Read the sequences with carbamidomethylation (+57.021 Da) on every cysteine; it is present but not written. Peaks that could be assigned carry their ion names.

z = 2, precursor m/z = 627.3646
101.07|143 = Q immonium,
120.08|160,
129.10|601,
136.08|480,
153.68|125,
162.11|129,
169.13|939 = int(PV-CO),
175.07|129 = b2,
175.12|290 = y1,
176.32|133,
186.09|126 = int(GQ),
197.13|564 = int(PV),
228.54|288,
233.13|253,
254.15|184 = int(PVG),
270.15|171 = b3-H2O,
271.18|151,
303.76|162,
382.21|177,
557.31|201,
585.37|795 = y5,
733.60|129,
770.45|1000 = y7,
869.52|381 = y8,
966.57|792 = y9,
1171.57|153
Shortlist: {"SSLPVGQPVLTR": "99%"}
PTMs: none
Chemical formula: C55H96N16O17
Cleavages seen: 6 of 11
Protein: Protein purity of essence (poe, Q9VLT5)
Protein positions: 1893-1904
Precursor neutral mass: 1252.715 Da
Residues the ladder does not order: G6-Q7, P8-T11

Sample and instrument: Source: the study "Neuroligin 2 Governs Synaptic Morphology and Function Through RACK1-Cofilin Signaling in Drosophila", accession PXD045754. Sample origin: Drosophila melanogaster. The sample: extract: affinity pull-down. Digestion enzyme: trypsin. Instrument: Q Exactive, HCD.